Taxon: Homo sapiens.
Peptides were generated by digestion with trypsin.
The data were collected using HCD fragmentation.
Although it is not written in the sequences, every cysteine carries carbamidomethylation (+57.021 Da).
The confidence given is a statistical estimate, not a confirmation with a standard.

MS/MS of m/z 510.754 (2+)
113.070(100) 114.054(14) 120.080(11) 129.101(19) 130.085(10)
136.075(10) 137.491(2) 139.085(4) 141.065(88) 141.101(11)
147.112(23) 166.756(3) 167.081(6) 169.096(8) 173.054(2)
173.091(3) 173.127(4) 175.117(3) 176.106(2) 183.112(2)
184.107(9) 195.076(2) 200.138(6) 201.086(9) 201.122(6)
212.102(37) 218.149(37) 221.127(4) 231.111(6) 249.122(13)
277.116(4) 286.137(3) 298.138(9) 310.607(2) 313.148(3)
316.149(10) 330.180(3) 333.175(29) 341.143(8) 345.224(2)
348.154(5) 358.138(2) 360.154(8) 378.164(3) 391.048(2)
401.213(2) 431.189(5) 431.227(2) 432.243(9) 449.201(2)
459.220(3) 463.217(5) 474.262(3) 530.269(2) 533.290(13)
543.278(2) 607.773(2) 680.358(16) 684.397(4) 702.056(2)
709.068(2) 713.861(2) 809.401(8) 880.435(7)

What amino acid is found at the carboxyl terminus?
The residue is lysine (K).

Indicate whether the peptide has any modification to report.
Yes. The peptide carries the following: carbamylation on the N-terminus.

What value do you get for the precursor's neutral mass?
1019.493 Da, from (m/z − 1.00728) × 2.

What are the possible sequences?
{"[+43.0058]-PAEFTVDAK": "near certain, 99%"}

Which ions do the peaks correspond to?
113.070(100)[a1+] 114.054(14)[?] 120.080(11)[Imm-F] 129.101(19)[y1-H2O+] 130.085(10)[y1-NH3+]
136.075(10)[?] 137.491(2)[?] 139.085(4)[?] 141.065(88)[b1+] 141.101(11)[?]
147.112(23)[y1+] 166.756(3)[?] 167.081(6)[?] 169.096(8)[?] 173.054(2)[?]
173.091(3)[internal-AE-CO] 173.127(4)[?] 175.117(3)[?] 176.106(2)[?] 183.112(2)[?]
184.107(9)[a2+] 195.076(2)[?] 200.138(6)[y2-H2O+] 201.086(9)[internal-AE] 201.122(6)[y2-NH3+]
212.102(37)[b2+] 218.149(37)[y2+] 221.127(4)[internal-FT-CO] 231.111(6)[internal-FT-H2O] 249.122(13)[internal-FT]
277.116(4)[internal-EF] 286.137(3)[internal-VDA] 298.138(9)[?] 310.607(2)[?] 313.148(3)[a3+]
316.149(10)[y3-NH3+] 330.180(3)[?] 333.175(29)[y3+] 341.143(8)[b3+] 345.224(2)[?]
348.154(5)[internal-AEF] 358.138(2)[?] 360.154(8)[internal-EFT-H2O] 378.164(3)[internal-EFT] 391.048(2)[?]
401.213(2)[?] 431.189(5)[?] 431.227(2)[?] 432.243(9)[y4+] 449.201(2)[internal-AEFT]
459.220(3)[?] 463.217(5)[internal-FTVD] 474.262(3)[?] 530.269(2)[?] 533.290(13)[y5+]
543.278(2)[?] 607.773(2)[?] 680.358(16)[y6+] 684.397(4)[?] 702.056(2)[?]
709.068(2)[?] 713.861(2)[?] 809.401(8)[y7+] 880.435(7)[y8+]